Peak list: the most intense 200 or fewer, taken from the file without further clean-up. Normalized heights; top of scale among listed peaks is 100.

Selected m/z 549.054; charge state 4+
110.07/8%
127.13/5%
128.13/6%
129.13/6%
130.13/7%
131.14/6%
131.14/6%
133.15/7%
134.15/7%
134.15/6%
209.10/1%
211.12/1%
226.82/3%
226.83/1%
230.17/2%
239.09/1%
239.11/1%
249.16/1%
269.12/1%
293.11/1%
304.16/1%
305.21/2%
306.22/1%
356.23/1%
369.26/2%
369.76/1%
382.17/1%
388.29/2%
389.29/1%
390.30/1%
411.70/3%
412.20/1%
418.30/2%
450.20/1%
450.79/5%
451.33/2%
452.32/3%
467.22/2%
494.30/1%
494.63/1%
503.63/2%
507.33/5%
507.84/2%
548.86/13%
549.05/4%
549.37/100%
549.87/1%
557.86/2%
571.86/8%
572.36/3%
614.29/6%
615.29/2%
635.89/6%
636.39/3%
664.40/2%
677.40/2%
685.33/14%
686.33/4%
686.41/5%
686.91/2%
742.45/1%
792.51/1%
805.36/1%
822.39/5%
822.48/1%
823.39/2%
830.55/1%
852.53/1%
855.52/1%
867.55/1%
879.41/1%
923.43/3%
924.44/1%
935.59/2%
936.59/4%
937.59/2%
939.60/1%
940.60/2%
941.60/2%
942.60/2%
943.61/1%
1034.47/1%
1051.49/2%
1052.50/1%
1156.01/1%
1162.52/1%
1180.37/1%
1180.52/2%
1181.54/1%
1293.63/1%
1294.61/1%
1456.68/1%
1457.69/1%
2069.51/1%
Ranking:
* [TMTpro]-K[TMTpro]YLEQTHAFYER 0.99
Mods: a TMTpro tag on the N-terminus and a TMTpro tag on K1 | Monoisotopic mass: 2192.1875 Da | Matched intensity: 51% | Backbone bonds with an ion: 10 of 11 | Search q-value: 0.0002
Fragment ions:
  304.16 y2
  467.22 y3
  614.29 y4
  685.33 y5
  822.39 y6
  411.70 y6^2
  923.43 y7
  1051.49 y8
  1293.63 y10
  1456.68 y11
  369.26 b1^2
  450.79 b2^2
  507.33 b3^2
  571.86 b4^2
  635.89 b5^2
  686.41 b6^2
  503.63 b7^3
  450.20 y3-NH3
  805.36 y6-NH3
  1034.47 y8-NH3
  1162.52 y9-H2O
  677.40 b6-H2O^2
  549.05 precursor^4
  209.10 internal-HA
  211.12 internal-TH-CO
  239.11 internal-TH
  293.11 internal-YE
  382.17 internal-AFY
  110.07 imm(H)
  305.21 whole tag
  127.13 reporter
  128.13 reporter
  129.13 reporter
  130.13 reporter
  131.14 reporter
  131.14 reporter
  133.15 reporter
  134.15 reporter
  134.15 reporter
  306.22 whole tag isotope
  369.76 b1^2 isotope
  412.20 y6^2 isotope
  507.84 b3^2 isotope
  572.36 b4^2 isotope
  615.29 y4 isotope
  636.39 b5^2 isotope
  686.33 y5 isotope
  686.91 b6^2 isotope
  823.39 y6 isotope
  924.44 y7 isotope
  1052.50 y8 isotope
  1457.69 y11 isotope

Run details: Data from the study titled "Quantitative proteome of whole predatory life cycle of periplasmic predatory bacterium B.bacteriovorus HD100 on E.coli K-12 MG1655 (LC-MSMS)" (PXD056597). Species: Bdellovibrio bacteriovorus HD100. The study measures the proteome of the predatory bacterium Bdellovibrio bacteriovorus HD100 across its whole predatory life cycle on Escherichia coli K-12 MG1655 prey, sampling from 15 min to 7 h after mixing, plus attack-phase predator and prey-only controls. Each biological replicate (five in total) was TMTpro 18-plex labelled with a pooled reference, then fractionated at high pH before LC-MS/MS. Conditions of this sample: strain: HD100 and K-12 MG1655; material: cell pellet; genotype: wild type; medium: Ca/HEPES buffer. The proteins underwent trypsin digestion. The data come from Orbitrap Fusion Lumos.